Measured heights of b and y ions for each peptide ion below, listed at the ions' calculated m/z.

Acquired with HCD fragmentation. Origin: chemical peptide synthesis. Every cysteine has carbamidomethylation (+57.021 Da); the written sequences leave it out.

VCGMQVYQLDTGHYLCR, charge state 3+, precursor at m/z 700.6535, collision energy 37
175.12 : 0.81 "y(1)"
260.11 : 0.46 "b(2)"
317.13 : 1.00 "b(3)"
335.15 : 0.15 "y(2)"
448.23 : 0.20 "y(3)"
453.72 : 0.15 "y(7)^2+"
611.30 : 0.31 "y(4)"
748.36 : 0.33 "y(5)"
805.38 : 0.19 "y(6)"
906.43 : 0.83 "y(7)"
1021.45 : 0.49 "y(8)"
1134.54 : 0.52 "y(9)"
1262.59 : 0.35 "y(10)"
1425.66 : 0.31 "y(11)"

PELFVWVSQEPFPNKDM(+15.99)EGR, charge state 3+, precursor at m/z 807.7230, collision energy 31
175.12 : 0.05 "y(1)"
227.10 : 1.00 "b(2)"
232.14 : 0.11 "y(2)"
340.19 : 0.73 "b(3)"
361.18 : 0.02 "y(3)"
376.17 : 0.01 "y(6)^2+"
481.72 : 0.24 "y(8)^2+"
487.26 : 0.36 "b(4)"
508.22 : 0.11 "y(4)"
555.26 : 0.02 "y(9)^2+"
586.32 : 0.19 "b(5)"
603.78 : 0.18 "y(10)^2+"
623.25 : 0.05 "y(5)"
668.30 : 0.03 "y(11)^2+"
732.33 : 0.04 "y(12)^2+"
772.40 : 0.12 "b(6)"
775.85 : 0.29 "y(13)^2+"
825.38 : 0.20 "y(14)^2+"
871.47 : 0.06 "b(7)"
918.42 : 0.32 "y(15)^2+"
962.44 : 0.22 "y(8)"
967.96 : 0.13 "y(16)^2+"
1041.49 : 0.11 "y(17)^2+"
1098.03 : 0.10 "y(18)^2+"
1162.55 : 0.04 "y(19)^2+"
1206.56 : 0.28 "y(10)"
1335.60 : 0.05 "y(11)"
1550.69 : 0.05 "y(13)"
1649.76 : 0.02 "y(14)"

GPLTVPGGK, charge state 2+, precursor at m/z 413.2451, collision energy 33
147.11 : 0.05 "y(1)"
155.08 : 0.45 "b(2)"
204.13 : 0.04 "y(2)"
261.16 : 0.05 "y(3)"
268.17 : 0.07 "b(3)"
336.21 : 0.01 "y(7)^2+"
358.21 : 1.00 "y(4)"
369.21 : 0.03 "b(4)"
384.73 : 0.10 "y(8)^2+"
457.28 : 0.15 "y(5)"
468.28 : 0.01 "b(5)"
558.32 : 0.29 "y(6)"
565.33 : 0.01 "b(6)"
671.41 : 0.22 "y(7)"

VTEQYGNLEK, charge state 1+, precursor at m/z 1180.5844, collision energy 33
147.11 : 0.08 "y(1)"
201.12 : 0.15 "b(2)"
276.16 : 0.19 "y(2)"
330.17 : 0.09 "b(3)"
389.24 : 0.21 "y(3)"
458.22 : 0.36 "b(4)"
503.28 : 0.41 "y(4)"
560.30 : 1.00 "y(5)"
621.29 : 0.24 "b(5)"
678.31 : 0.13 "b(6)"
723.37 : 0.73 "y(6)"
792.35 : 0.26 "b(7)"
851.43 : 0.24 "y(7)"
905.44 : 0.33 "b(8)"
980.47 : 0.20 "y(8)"
1034.48 : 0.09 "b(9)"
1081.52 : 0.14 "y(9)"

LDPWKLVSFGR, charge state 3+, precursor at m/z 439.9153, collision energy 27
175.12 : 0.02 "y(1)"
190.11 : 0.01 "y(3)^2+"
229.12 : 0.34 "b(2)"
232.14 : 0.06 "y(2)"
233.62 : 0.02 "y(4)^2+"
283.16 : 0.01 "y(5)^2+"
326.17 : 0.01 "b(3)"
339.70 : 0.01 "y(6)^2+"
377.22 : 0.01 "b(6)^2+"
379.21 : 0.11 "y(3)"
403.75 : 0.10 "y(7)^2+"
466.24 : 0.48 "y(4)"
496.79 : 0.22 "y(8)^2+"
512.25 : 0.01 "b(4)"
545.31 : 1.00 "y(9)^2+"
565.31 : 0.29 "y(5)"
602.83 : 0.16 "y(10)^2+"
640.35 : 0.02 "b(5)"
678.39 : 0.40 "y(6)"
753.43 : 0.03 "b(6)"
806.49 : 0.39 "y(7)"
992.57 : 0.06 "y(8)"

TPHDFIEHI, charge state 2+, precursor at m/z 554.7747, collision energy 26
132.10 : 0.02 "y(1)"
199.11 : 0.04 "b(2)"
269.16 : 0.07 "y(2)"
336.17 : 0.02 "b(3)"
398.20 : 0.03 "y(3)"
455.72 : 1.00 "y(7)^2+"
489.23 : 0.12 "b(8)^2+"
504.25 : 0.09 "y(8)^2+"
658.36 : 0.02 "y(5)"
773.38 : 0.07 "y(6)"
840.39 : 0.05 "b(7)"
910.44 : 0.07 "y(7)"

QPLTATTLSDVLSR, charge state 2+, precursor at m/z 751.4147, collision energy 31
175.12 : 0.14 "y(1)"
226.12 : 0.02 "b(2)"
262.15 : 0.07 "y(2)"
339.20 : 0.09 "b(3)"
375.24 : 0.10 "y(3)"
395.23 : 0.03 "y(7)^2+"
474.30 : 0.28 "y(4)"
589.33 : 0.09 "y(5)"
676.36 : 0.42 "y(6)"
789.45 : 0.35 "y(7)"
890.49 : 0.55 "y(8)"
991.54 : 1.00 "y(9)"
1062.58 : 0.57 "y(10)"
1163.63 : 0.35 "y(11)"
1276.71 : 0.36 "y(12)"

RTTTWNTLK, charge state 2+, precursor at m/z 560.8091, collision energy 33
147.11 : 1.00 "y(1)"
260.20 : 0.33 "y(2)"
323.67 : 0.07 "b(5)^2+"
361.24 : 0.14 "y(3)"
380.69 : 0.14 "b(6)^2+"
431.21 : 0.20 "b(7)^2+"
460.25 : 0.27 "b(4)"
475.29 : 0.07 "y(4)"
646.33 : 0.42 "b(5)"
760.37 : 0.64 "b(6)"
861.42 : 0.87 "b(7)"
974.51 : 0.27 "b(8)"

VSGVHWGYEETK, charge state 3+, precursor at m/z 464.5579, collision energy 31
147.11 : 0.15 "y(1)"
187.11 : 0.16 "b(2)"
244.13 : 0.01 "b(3)"
248.16 : 1.00 "y(2)"
377.20 : 0.01 "y(3)"
508.24 : 0.01 "b(9)^2+"
525.24 : 0.05 "y(8)^2+"
574.77 : 0.01 "y(9)^2+"
603.28 : 0.01 "y(10)^2+"
646.80 : 0.07 "y(11)^2+"
726.33 : 0.03 "y(6)"
912.41 : 0.04 "y(7)"
1015.46 : 0.01 "b(9)"
1049.47 : 0.01 "y(8)"

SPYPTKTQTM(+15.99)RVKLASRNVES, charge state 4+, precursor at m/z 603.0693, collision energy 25
106.05 : 0.08 "y(1)"
185.09 : 0.18 "b(2)"
235.09 : 0.01 "y(2)"
348.16 : 0.14 "b(3)"
438.23 : 0.01 "y(8)^2+"
445.21 : 0.01 "b(4)"
452.23 : 0.01 "b(8)^2+"
502.76 : 0.01 "b(9)^2+"
512.27 : 0.02 "b(13)^3+"
549.97 : 0.03 "b(14)^3+"
573.65 : 0.02 "b(15)^3+"
579.31 : 0.02 "y(15)^3+"
602.66 : 0.08 "b(16)^3+"
622.01 : 0.02 "y(16)^3+"
655.69 : 0.04 "y(17)^3+"
688.04 : 1.00 "y(18)^3+"
691.34 : 0.02 "y(6)"
692.71 : 0.01 "b(18)^3+"
725.73 : 0.03 "b(19)^3+"
742.40 : 0.40 "y(19)^3+"
753.91 : 0.01 "y(13)^2+"
762.37 : 0.03 "y(7)"
767.91 : 0.03 "b(13)^2+"
768.74 : 0.15 "b(20)^3+"
774.75 : 0.03 "y(20)^3+"
775.40 : 0.01 "b(7)"
817.94 : 0.01 "y(14)^2+"
868.46 : 0.01 "y(15)^2+"
875.46 : 0.01 "y(8)"

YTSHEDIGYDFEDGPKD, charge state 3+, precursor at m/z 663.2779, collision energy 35
134.04 : 0.04 "y(1)"
262.14 : 0.19 "y(2)"
265.12 : 0.05 "b(2)"
266.12 : 0.02 "y(5)^2+"
359.19 : 0.34 "y(3)"
367.14 : 0.07 "b(6)^2+"
416.21 : 1.00 "y(4)"
489.21 : 0.10 "b(4)"
531.24 : 0.50 "y(5)"
618.25 : 0.16 "b(5)"
660.28 : 0.34 "y(6)"
733.28 : 0.66 "b(6)"
750.31 : 0.02 "y(13)^2+"
807.35 : 0.50 "y(7)"
846.36 : 0.16 "b(7)"
903.38 : 0.38 "b(8)"
922.38 : 0.49 "y(8)"
1066.45 : 0.05 "b(9)"
1085.44 : 0.07 "y(9)"
1142.46 : 0.12 "y(10)"
1181.47 : 0.09 "b(10)"